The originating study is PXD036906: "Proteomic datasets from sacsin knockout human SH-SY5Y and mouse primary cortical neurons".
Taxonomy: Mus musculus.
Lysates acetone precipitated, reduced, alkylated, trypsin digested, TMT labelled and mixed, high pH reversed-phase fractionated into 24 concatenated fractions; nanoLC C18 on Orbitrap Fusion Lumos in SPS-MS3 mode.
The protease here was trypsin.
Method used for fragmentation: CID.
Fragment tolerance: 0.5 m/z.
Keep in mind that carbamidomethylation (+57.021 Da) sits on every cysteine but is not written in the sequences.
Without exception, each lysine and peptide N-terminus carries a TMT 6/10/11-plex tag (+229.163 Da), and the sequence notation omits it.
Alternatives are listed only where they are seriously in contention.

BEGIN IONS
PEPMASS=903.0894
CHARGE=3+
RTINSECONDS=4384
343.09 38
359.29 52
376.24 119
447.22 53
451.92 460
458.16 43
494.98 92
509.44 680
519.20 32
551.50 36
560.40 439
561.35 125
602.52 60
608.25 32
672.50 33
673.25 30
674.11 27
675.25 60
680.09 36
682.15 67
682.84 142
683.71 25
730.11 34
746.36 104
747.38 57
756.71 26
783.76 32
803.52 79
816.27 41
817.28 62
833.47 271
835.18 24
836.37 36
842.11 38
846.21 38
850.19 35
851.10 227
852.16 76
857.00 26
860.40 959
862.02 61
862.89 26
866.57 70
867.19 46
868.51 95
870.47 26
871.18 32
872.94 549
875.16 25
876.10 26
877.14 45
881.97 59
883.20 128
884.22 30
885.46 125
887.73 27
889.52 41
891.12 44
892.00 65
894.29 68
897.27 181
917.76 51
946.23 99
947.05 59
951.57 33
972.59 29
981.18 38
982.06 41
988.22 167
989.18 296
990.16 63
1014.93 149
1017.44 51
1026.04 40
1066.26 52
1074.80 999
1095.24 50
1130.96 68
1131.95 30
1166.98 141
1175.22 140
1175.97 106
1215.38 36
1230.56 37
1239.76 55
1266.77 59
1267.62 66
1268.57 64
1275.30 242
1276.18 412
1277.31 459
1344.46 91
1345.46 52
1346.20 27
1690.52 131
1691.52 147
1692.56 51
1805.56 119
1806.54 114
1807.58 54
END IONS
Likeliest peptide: no confident match